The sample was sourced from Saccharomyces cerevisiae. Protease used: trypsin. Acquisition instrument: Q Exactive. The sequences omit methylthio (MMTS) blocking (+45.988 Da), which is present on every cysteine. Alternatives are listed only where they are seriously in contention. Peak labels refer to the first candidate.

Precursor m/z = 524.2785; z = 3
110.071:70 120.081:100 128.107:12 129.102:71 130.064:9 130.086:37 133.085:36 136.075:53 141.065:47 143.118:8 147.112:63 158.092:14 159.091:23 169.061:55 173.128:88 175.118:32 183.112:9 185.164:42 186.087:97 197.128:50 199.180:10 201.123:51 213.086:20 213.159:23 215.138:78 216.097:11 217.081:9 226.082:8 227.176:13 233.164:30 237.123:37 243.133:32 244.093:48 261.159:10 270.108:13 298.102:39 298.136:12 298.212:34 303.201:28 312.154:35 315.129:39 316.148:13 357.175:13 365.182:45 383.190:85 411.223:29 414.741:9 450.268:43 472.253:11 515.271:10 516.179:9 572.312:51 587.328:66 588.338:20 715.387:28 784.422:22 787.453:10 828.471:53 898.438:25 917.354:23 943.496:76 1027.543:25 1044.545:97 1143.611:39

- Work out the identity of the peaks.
  120.081  imm(F)
1044.545  y9+
186.087  b2+
173.128  internal VT-CO
215.138  internal EI-CO
943.496  y8+
129.102  y1-H2O+
110.071  imm(H)
587.328  y5+
147.112  y1+
169.061  b2-NH3+
828.471  y7+
572.312  y10++
201.123  internal VT
244.093  internal NE
450.268  y4+
185.164  internal IV-CO
315.129  b3+
298.102  b3-NH3+
1143.611  y10+
130.086  y1-NH3+
243.133  internal EI
303.201  y3+
715.387  y6+
213.159  internal IV
158.092  a2+
357.175  internal NEI
316.148  internal VTD
472.253  y8++
216.097  internal NE-CO
183.112  internal VT-H2O
217.081  internal TD
414.741  y7++
226.082  internal NE-H2O

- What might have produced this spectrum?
  #1 ANEIVTDLQHFGVK (prob. 0.99)

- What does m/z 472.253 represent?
  Peak m/z 472.253 -> y8++: the last 8 residues (DLQHFGVK), charge 2+.

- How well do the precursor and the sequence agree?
  The theoretical value, m/z 524.2790, yields a relative error of -0.9 ppm.

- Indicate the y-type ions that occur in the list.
  y1, y3, y4, y5, y6, y7, y8, y9 and y10.